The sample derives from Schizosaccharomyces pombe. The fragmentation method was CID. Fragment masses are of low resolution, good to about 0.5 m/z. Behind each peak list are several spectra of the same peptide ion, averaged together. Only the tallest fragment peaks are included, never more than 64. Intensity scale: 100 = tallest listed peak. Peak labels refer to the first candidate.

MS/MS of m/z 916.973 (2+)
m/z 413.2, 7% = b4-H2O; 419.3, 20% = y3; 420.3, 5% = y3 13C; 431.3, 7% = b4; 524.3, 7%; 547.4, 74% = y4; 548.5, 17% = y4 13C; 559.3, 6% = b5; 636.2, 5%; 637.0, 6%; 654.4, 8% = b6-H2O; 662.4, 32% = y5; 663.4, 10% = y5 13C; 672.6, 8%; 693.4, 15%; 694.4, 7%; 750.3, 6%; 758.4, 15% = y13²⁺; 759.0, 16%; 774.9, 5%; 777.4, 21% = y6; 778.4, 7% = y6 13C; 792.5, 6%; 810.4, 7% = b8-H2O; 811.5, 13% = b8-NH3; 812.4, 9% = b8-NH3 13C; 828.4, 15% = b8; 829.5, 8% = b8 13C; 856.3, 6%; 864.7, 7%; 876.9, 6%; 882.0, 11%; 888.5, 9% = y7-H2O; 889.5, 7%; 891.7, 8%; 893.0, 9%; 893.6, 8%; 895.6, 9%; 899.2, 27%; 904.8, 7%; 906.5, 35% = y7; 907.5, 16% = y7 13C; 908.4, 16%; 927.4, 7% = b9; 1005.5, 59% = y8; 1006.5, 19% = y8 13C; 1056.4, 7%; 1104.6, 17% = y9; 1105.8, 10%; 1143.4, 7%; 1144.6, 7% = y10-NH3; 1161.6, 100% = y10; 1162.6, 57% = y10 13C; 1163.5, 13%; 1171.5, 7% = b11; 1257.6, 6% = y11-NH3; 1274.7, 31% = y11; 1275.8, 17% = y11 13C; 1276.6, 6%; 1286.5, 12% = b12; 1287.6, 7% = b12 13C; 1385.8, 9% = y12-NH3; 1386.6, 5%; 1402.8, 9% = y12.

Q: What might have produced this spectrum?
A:
* STELQIGVVEDDKPFR [99%]